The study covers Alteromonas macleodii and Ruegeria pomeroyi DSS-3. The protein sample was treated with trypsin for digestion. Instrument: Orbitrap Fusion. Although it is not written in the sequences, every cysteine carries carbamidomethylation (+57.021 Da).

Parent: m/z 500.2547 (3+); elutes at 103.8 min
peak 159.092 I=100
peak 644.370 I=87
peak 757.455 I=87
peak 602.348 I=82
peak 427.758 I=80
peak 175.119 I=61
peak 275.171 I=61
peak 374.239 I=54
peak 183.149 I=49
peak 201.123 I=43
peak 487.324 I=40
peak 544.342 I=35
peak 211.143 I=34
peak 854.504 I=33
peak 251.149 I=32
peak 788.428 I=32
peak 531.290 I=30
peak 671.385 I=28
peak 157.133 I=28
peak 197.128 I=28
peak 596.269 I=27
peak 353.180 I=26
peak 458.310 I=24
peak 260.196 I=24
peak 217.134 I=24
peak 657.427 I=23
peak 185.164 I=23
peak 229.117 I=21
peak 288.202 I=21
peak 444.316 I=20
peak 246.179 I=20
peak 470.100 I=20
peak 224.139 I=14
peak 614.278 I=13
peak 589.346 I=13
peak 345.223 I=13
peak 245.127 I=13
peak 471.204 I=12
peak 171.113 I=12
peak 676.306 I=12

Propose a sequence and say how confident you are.
QLQEDPWDLVGAK
Estimated probability: 0.99
Competing matches: -

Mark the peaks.
275.17 -> y3, 374.24 -> y4, 487.32 -> y5, 602.35 -> y6, 788.43 -> y7, 614.28 -> b5, 201.12 -> y2-NH3, 224.14 -> b2-H2O, 353.18 -> b3-NH3, 596.27 -> b5-H2O, 159.09 -> imm(W)

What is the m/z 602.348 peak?
It is y6 at m/z 602.348: the last 6 residues (DLVGAK), charge 1+.

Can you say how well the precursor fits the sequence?
Theoretical m/z = 500.2561, thus error = -2.7 ppm.

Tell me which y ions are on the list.
y3, y4, y5, y6 and y7.

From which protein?
30S ribosomal protein S1 (rpsA, Q5LVA0, Ruegeria pomeroyi), residues 265 to 277.